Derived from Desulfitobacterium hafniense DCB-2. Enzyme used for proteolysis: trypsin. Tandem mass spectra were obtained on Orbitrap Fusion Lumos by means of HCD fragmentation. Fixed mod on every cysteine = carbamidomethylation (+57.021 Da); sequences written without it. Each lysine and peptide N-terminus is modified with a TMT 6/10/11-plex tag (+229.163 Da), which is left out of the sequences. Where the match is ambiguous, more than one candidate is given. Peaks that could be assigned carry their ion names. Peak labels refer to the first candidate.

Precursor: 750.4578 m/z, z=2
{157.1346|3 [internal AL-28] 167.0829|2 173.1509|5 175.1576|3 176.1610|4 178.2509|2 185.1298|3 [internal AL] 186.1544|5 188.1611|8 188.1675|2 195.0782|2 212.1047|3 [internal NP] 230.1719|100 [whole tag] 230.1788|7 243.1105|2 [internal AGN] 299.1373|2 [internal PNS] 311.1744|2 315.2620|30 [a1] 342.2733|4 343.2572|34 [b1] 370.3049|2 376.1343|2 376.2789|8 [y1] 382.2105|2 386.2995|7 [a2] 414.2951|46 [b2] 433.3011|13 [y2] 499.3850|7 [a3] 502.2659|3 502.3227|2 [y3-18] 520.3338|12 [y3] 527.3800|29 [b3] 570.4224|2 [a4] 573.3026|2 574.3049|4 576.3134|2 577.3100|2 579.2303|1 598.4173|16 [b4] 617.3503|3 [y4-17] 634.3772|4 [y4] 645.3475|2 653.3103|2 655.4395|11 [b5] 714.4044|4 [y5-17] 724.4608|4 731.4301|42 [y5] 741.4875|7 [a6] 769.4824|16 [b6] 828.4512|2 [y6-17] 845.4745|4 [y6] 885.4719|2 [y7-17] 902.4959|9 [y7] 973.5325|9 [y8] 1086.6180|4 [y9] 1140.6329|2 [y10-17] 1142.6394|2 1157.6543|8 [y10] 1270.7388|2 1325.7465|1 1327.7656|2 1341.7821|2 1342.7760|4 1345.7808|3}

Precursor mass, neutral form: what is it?
Taking the proton mass 1.00728 off the m/z and then multiplying by 2 gives 1498.901 Da.

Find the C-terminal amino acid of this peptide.
Lysine [K].

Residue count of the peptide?
Its length is 11 residues.

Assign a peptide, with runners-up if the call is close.
IALAGNPNSGK 0.99

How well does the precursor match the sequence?
Using the theoretical m/z of 750.4509, one obtains an error of +9.1 ppm.

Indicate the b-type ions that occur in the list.
b1, b2, b3, b4, b5 and b6.